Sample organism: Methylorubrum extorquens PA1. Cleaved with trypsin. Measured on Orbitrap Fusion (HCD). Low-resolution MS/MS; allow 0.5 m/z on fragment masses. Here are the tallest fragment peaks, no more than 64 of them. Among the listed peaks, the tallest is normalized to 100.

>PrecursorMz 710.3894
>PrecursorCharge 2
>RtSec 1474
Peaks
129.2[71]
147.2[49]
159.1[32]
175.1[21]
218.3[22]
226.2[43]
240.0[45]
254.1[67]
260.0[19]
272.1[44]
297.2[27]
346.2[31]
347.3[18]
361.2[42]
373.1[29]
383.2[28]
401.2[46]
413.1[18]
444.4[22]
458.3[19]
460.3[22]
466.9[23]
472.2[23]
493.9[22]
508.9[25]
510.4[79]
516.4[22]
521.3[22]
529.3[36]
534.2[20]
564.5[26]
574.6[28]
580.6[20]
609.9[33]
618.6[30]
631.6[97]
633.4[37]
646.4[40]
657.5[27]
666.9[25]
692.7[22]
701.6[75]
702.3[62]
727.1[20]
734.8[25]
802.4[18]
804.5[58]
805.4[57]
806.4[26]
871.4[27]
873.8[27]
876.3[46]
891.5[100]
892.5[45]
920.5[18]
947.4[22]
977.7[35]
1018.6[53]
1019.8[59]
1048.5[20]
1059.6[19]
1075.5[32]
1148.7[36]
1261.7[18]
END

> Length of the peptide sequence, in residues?
14 residues in total.

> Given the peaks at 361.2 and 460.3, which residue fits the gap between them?
The gap equals 99.1 and corresponds to valine (V), which has a residue mass of 99.1.

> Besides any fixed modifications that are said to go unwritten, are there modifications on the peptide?
Nope.

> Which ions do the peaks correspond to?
{"147.2": "y1+", "361.2": "y3+", "460.3": "y4+", "618.6": "y6+", "804.5": "y8+", "891.5": "y9+", "1019.8": "y10+", "510.4": "y10++", "1148.7": "y11+", "1261.7": "y12+", "631.6": "y12++", "159.1": "b2+", "272.1": "b3+", "401.2": "b4+", "529.3": "b5+", "802.4": "b8+", "1059.6": "b11+", "129.2": "y1-H2O+", "254.1": "b3-H2O+", "383.2": "b4-H2O+", "701.6": "precursor-H2O++", "892.5": "y9+ iso1"}

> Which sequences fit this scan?
GTIEKSDAGTVTIK (confidence 99%)

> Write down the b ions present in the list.
b2, b3, b4, b5, b8 and b11.

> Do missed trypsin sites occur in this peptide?
Yes, 1: after K5.

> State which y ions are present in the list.
y1, y3, y4, y6, y8, y9, y10, y11 and y12.